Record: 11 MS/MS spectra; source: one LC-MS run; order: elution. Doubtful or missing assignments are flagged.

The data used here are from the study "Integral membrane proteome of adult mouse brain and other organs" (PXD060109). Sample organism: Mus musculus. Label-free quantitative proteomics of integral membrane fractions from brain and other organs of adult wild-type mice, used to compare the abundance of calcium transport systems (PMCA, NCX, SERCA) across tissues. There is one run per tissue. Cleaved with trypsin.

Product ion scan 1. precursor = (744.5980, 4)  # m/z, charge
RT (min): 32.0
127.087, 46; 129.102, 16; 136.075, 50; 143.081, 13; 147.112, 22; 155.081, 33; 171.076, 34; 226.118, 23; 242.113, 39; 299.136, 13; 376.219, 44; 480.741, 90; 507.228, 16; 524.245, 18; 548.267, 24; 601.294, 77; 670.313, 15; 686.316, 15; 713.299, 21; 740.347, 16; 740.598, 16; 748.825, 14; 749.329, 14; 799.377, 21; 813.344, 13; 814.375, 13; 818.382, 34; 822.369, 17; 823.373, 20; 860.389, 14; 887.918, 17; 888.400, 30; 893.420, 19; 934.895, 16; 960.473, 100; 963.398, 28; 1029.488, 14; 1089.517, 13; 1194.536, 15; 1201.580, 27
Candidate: GPSGPQGPSGPP(+15.99)GP(+15.99)KGNSGEP(+15.99)GAP(+15.99)GNKGDTGAK
Conf.: doubtful
Not ruled out: GPSGPQGPSGP(+15.99)P(+15.99)GPKGNSGEP(+15.99)GAP(+15.99)GNKGDTGAK [doubtful]
Peak annotations, taking the likeliest candidate: 147.112 [y1], 376.219 [y4], 548.267 [y6], 960.473 [y10], 480.741 [y10++], 1201.580 [y13], 601.294 [y13++], 686.316 [y22+++], 155.081 [b2], 242.113 [b3], 299.136 [b4], 524.245 [b6], 822.369 [b10], 129.102 [y1-H2O], 814.375 [b19-H2O++], 127.087 [a2], 740.347 [prec-NH3++++], 143.081 [int(P(+15.99)G-CO)], 171.076 [int(P(+15.99)G)], 226.118 [int(PQ)], 740.598 [prec-NH3++++ isotope]

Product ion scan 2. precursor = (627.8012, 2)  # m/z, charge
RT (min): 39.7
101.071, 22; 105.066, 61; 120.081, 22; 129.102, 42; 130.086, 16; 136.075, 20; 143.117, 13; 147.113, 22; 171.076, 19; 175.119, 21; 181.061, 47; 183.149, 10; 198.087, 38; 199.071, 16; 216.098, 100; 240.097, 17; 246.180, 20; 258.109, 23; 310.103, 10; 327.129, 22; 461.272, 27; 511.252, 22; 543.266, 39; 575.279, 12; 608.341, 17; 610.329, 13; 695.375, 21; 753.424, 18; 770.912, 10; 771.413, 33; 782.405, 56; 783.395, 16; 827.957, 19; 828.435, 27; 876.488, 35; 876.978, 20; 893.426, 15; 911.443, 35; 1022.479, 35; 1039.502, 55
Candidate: SQQQ(+0.98)SSFSQVK
Conf.: fairly confident
Peak annotations: 147.113 [y1], 246.180 [y2], 461.272 [y4], 608.341 [y5], 695.375 [y6], 782.405 [y7], 911.443 [y8], 1039.502 [y9], 216.098 [b2], 129.102 [y1-H2O], 130.086 [y1-NH3], 1022.479 [y9-NH3], 511.252 [y9-H2O++], 575.279 [y10-H2O++], 198.087 [b2-H2O], 199.071 [b2-NH3], 327.129 [b3-NH3], 258.109 [int(QQ(+0.98))], 101.071 [Q immonium], 120.081 [F immonium]

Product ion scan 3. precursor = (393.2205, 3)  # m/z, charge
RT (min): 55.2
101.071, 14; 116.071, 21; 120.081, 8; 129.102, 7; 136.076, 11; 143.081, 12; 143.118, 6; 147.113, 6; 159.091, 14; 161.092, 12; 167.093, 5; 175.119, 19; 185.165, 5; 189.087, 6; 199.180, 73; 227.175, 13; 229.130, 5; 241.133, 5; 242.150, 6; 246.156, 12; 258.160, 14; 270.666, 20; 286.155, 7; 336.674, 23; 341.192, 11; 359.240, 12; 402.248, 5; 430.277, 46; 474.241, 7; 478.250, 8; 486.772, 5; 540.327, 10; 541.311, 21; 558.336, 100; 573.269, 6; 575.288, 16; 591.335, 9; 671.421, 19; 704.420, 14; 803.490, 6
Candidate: STWVILHH(+57.02)K
Conf.: leaning
Peak annotations: 147.113 [y1], 341.192 [y2], 478.250 [y3], 591.335 [y4], 704.420 [y5], 803.490 [y6], 402.248 [y6++], 189.087 [b2], 129.102 [y1-H2O], 486.772 [y7-NH3++], 161.092 [a2], 159.091 [W immonium]

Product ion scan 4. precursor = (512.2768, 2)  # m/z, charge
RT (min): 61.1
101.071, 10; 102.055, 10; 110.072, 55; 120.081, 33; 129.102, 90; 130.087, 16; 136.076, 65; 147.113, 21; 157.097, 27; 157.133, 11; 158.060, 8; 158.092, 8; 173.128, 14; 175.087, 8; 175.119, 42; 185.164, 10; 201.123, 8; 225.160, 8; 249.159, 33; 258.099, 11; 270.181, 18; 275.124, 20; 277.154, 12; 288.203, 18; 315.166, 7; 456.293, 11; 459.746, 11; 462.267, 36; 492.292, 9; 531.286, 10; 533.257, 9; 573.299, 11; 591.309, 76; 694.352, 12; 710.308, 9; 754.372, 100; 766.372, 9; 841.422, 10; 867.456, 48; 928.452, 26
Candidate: GVLYQ(+0.98)TVSR
Conf.: confident
Peak annotations: 175.119 [y1], 462.267 [y4], 591.309 [y5], 754.372 [y6], 867.456 [y7], 157.097 [b2], 270.181 [b3], 158.092 [y1-NH3], 573.299 [y5-H2O], 129.102 [a2], 173.128 [int(TV-CO)], 201.123 [int(TV)], 249.159 [int(LY-CO)], 277.154 [int(LY)], 136.076 [Y immonium]

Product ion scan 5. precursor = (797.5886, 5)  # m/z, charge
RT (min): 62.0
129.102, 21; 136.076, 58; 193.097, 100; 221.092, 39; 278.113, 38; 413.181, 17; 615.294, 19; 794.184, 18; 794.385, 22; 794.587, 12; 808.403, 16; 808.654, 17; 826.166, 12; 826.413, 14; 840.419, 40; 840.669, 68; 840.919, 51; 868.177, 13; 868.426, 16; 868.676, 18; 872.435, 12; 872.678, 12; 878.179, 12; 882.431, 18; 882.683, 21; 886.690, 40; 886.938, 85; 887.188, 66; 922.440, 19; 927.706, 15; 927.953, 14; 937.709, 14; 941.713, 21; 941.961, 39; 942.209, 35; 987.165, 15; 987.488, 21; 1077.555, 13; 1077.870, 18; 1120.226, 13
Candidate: GYGYGQGAGTLSTDKGESLGIKHEEAPGHRPTTNPN(+0.98)ASK
Conf.: doubtful
Not ruled out: GYGYGQGAGTLSTDKGESLGIKHEEAPGHRPTTN(+0.98)PNASK [doubtful]
Peak annotations, taking the likeliest candidate: 922.440 [y17++], 615.294 [y17+++], 987.165 [y28+++], 1120.226 [y33+++], 221.092 [b2], 278.113 [b3], 129.102 [y1-H2O], 193.097 [a2], 794.184 [prec-NH3^5], 136.076 [Y immonium], 794.385 [prec-NH3^5 isotope], 794.587 [prec-NH3^5 2nd isotope]

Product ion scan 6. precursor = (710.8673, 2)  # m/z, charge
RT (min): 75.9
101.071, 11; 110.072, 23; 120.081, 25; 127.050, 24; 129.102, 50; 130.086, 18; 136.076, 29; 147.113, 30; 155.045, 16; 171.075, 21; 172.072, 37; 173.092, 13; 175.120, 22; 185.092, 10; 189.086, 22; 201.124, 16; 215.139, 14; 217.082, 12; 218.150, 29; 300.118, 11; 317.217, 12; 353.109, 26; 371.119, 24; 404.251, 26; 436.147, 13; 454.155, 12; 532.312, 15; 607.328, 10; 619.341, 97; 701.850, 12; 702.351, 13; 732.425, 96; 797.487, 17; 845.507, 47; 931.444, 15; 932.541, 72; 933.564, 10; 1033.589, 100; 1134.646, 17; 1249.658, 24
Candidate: GNN(+0.98)TTSLLSQSVAK
Conf.: confident
Peak annotations: 147.113 [y1], 218.150 [y2], 317.217 [y3], 404.251 [y4], 532.312 [y5], 619.341 [y6], 732.425 [y7], 845.507 [y8], 932.541 [y9], 1033.589 [y10], 1134.646 [y11], 1249.658 [y12], 172.072 [b2], 129.102 [y1-H2O], 130.086 [y1-NH3], 201.124 [y2-NH3], 155.045 [b2-NH3], 371.119 [b4-NH3], 702.351 [prec-NH3++], 171.075 [int(TS-H2O)], 189.086 [int(TS)], 217.082 [int(N(+0.98)T)], 101.071 [Q immonium]

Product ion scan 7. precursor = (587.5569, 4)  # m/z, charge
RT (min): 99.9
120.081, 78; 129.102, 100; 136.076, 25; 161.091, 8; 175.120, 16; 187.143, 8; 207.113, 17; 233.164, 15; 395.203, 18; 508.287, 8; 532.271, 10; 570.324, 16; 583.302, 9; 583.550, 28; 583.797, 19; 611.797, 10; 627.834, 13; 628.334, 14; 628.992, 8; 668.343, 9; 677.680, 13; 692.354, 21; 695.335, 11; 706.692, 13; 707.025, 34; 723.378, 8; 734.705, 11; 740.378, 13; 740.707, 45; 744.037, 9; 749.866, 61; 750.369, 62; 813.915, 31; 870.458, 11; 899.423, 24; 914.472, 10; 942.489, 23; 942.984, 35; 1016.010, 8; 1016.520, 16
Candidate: RVHEEDKAGAQLIGFYDEIR at M+1
Conf.: tentative
Not ruled out: RVHEEDKAGAQ(+0.98)LIGFYDEIR [doubtful]
Peak annotations, taking the likeliest candidate: 175.120 [y1], 532.271 [y4], 695.335 [y5], 899.423 [y7], 120.081 [b2-NH3++], 136.076 [Y immonium]

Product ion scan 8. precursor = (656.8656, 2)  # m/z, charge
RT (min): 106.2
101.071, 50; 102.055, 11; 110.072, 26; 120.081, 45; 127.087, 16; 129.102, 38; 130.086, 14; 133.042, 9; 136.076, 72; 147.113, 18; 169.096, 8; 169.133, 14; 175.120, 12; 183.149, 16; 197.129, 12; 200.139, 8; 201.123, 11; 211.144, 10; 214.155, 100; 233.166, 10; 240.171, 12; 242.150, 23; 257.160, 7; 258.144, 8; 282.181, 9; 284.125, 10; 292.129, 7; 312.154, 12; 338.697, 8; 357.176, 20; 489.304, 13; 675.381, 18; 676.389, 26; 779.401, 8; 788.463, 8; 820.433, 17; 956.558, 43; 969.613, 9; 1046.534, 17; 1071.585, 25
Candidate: (+57.02)-ALDPALWTIQK
Conf.: leaning
Peak annotations: 147.113 [y1], 489.304 [y4], 675.381 [y5], 788.463 [y6], 956.558 [y8], 1071.585 [y9], 242.150 [b2], 357.176 [b3], 129.102 [y1-H2O], 130.086 [y1-NH3], 257.160 [y2-H2O], 258.144 [y2-NH3], 101.071 [a1], 214.155 [a2], 169.096 [int(PA)], 282.181 [int(PAL)], 284.125 [int(DPA)]

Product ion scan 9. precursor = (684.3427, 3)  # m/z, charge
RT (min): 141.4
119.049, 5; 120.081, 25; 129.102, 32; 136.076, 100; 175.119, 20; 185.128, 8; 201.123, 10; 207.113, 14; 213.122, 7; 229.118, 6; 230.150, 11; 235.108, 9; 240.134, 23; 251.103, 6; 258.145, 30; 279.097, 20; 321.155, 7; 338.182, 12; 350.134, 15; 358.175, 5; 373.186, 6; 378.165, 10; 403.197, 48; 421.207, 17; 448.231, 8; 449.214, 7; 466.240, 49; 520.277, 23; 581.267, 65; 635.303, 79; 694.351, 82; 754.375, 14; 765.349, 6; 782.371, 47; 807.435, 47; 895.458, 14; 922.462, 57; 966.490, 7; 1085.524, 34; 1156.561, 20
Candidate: (+57.02)-VTYVDFLAYDILDQYR
Conf.: leaning
Peak annotations: 175.119 [y1], 338.182 [y2], 466.240 [y3], 581.267 [y4], 694.351 [y5], 807.435 [y6], 922.462 [y7], 1085.524 [y8], 1156.561 [y9], 258.145 [b2], 421.207 [b3], 520.277 [b4], 635.303 [b5], 782.371 [b6], 895.458 [b7], 966.490 [b8], 321.155 [y2-NH3], 448.231 [y3-H2O], 449.214 [y3-NH3], 240.134 [b2-H2O], 403.197 [b3-H2O], 129.102 [a1], 230.150 [a2], 754.375 [a6], 185.128 [int(LA)], 201.123 [int(DI-CO)], 207.113 [int(AY-CO)], 229.118 [int(DI)], 235.108 [int(AY)], 251.103 [int(YD-CO)], 279.097 [int(YD)], 350.134 [int(AYD)], 378.165 [int(YVD)], 120.081 [F immonium], 136.076 [Y immonium]

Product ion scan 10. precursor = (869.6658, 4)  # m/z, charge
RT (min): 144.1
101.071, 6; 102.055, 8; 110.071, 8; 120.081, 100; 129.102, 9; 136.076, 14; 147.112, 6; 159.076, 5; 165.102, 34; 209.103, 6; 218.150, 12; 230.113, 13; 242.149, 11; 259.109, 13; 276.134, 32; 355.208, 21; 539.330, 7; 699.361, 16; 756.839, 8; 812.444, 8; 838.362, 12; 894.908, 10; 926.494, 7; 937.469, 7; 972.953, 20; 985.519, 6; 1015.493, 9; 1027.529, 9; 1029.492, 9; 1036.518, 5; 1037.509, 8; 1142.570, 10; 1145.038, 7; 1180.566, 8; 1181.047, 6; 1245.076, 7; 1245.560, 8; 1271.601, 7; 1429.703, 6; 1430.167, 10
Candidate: FQSAAIGALQEASEAYLVGLFEDTNLC(+57.02)AIHAK plus a calcium ion in place of two protons (+37.947 Da), site not determined
Conf.: tentative
Peak annotations: 147.112 [y1], 218.150 [y2], 355.208 [y3], 539.330 [y5], 699.361 [y6], 812.444 [y7], 926.494 [y8], 1027.529 [y9], 1142.570 [y10], 1271.601 [y11], 1145.038 [y20++], 1180.566 [y21++], 1245.076 [y22++], 276.134 [b2], 129.102 [y1-H2O], 259.109 [b2-NH3], 159.076 [int(SA)], 209.103 [int(HA)], 230.113 [int(SAA)], 242.149 [int(LQ)], 101.071 [Q immonium], 102.055 [E immonium], 110.071 [H immonium], 120.081 [F immonium], 136.076 [Y immonium]

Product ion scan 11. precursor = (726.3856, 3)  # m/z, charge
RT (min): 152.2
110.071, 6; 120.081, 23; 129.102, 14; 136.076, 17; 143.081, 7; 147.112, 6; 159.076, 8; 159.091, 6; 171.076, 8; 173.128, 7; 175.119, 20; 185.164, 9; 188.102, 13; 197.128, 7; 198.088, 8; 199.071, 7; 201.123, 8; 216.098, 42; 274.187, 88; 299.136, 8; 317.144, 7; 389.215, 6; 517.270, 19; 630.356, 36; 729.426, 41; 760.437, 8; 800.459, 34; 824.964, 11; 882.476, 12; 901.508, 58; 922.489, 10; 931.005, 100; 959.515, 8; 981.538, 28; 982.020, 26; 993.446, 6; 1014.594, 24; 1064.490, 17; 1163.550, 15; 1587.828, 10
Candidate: NTTPDELLSAVLTAVLQDVR, carrying a sodium ion in place of a proton (+21.982 Da) at an undetermined site
Conf.: fairly confident
Peak annotations: 175.119 [y1], 274.187 [y2], 389.215 [y3], 517.270 [y4], 630.356 [y5], 729.426 [y6], 800.459 [y7], 901.508 [y8], 1014.594 [y9], 824.964 [y15++], 882.476 [y16++], 931.005 [y17++], 981.538 [y18++], 216.098 [b2], 317.144 [b3], 993.446 [b9], 1064.490 [b10], 1163.550 [b11], 922.489 [y17-NH3++], 198.088 [b2-H2O], 199.071 [b2-NH3], 299.136 [b3-H2O], 188.102 [a2], 159.076 [int(SA)], 173.128 [int(LS-CO)], 201.123 [int(LS)]